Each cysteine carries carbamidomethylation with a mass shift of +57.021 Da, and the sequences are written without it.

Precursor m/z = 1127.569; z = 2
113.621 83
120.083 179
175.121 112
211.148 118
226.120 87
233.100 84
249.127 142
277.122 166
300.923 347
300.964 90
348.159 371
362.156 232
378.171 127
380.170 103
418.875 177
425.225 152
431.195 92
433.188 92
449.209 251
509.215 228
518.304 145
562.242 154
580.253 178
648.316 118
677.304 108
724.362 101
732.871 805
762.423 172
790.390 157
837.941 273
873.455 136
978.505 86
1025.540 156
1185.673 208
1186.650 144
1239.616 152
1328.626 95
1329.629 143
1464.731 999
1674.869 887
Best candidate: MTFEAPLPQNFTDMIETLR (prob. 99%)
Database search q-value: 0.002
Order not fixed by the main ion series: M1-T2, P8-Q9, N10-F11, T12-D13, M14-I15, E16-L18
Matched peaks: 120.083 Imm-F, 175.121 y_1, 211.148 int. PL, 226.120 int. PQ, 233.100 b_2, 249.127 int. TF, 277.122 int. FE, 348.159 int. FEA, 362.156 b_3-H2O, 378.171 int. TFE, 380.170 b_3, 449.209 int. TFEA, 509.215 b_4, 518.304 y_4, 562.242 b_5-H2O, 580.253 b_5, 677.304 b_6, 724.362 y_12-NH3++, 732.871 y_12++, 762.423 y_6, 790.390 b_7, 837.941 y_14++, 873.455 y_15++, 978.505 y_8, 1239.616 y_10, 1464.731 y_12, 1674.869 y_14

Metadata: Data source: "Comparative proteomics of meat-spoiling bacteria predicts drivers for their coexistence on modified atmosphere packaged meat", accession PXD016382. Recorded for this sample: material: bacterial cells; medium: meat simulation medium; time: exponential growth phase. The proteins were cleaved with trypsin. Tandem mass spectra were obtained on Q Exactive HF-X by means of HCD fragmentation.